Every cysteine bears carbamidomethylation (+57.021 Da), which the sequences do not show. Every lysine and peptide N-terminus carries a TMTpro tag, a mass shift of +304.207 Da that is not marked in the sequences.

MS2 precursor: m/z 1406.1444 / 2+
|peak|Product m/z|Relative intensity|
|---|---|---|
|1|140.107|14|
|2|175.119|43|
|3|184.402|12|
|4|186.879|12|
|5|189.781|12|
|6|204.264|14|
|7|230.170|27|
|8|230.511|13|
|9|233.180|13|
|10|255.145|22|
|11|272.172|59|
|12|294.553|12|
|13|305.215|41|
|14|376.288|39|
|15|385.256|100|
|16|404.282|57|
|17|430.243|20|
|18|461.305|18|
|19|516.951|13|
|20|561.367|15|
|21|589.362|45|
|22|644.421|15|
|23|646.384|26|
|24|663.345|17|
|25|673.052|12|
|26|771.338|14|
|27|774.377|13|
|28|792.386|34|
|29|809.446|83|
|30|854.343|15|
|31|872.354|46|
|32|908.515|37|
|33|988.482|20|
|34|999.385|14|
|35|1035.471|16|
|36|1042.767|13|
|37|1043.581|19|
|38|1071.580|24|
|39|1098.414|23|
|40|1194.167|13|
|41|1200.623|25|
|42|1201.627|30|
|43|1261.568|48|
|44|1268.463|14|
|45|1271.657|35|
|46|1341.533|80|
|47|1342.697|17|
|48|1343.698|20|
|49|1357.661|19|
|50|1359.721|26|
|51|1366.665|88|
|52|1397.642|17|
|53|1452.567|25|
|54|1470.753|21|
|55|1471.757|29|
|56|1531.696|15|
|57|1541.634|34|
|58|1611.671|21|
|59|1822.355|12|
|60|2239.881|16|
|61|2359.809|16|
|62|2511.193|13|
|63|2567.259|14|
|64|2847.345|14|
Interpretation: VGQGYVYEAAQPEQDEY[+79.9663]DIPR
Conf.: confident
PTMs: phosphorylation on Y17; Formula: C115[13C]7H181N28[15N]2O44P; Explained intensity: 61%; Bonds covered: 15 of 20; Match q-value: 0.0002; From protein: Breast cancer anti-estrogen resistance protein 1 (BCAR1, P56945); Species: Homo sapiens; Precursor neutral mass: 2810.274 Da; Order not shown by the fragments: P12-D15, E16-D18
Ions assigned: 385.256 y3; 809.446 b5; 1341.533 y10; 272.172 y2; 404.282 b1; 872.354 y6; 589.362 b3; 175.119 y1; 305.215 tag ion; 376.288 a1; 908.515 b6; 1271.657 b9; 1201.627 b8 M+1; 1471.757 b11 M+1; 646.384 b4; 1200.623 b8; 1452.567 y11-NH3; 1071.580 b7; 1098.414 y8-NH3; 255.145 y2-NH3; 1470.753 b11; 1611.671 y13; 1343.698 b10 M+1; 1043.581 a7; 461.305 b2; 1342.697 b10; 1397.642 prec-NH3 2+; 561.367 a3; 854.343 y6-H2O

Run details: Source species: Homo sapiens. Tryptic peptides TMT-labelled and pooled; phosphotyrosine immunoprecipitation (4G10, PT66) then Fe-NTA cleanup; C18 capillary nanoLC, DDA on Orbitrap Exploris 480; crude total peptides run on Q Exactive Plus for channel normalisation. Recorded for this sample: strain: SU.86.86; material: pancreatic cancer cells. The proteins had been digested by trypsin. Setup: Orbitrap Exploris 480, HCD.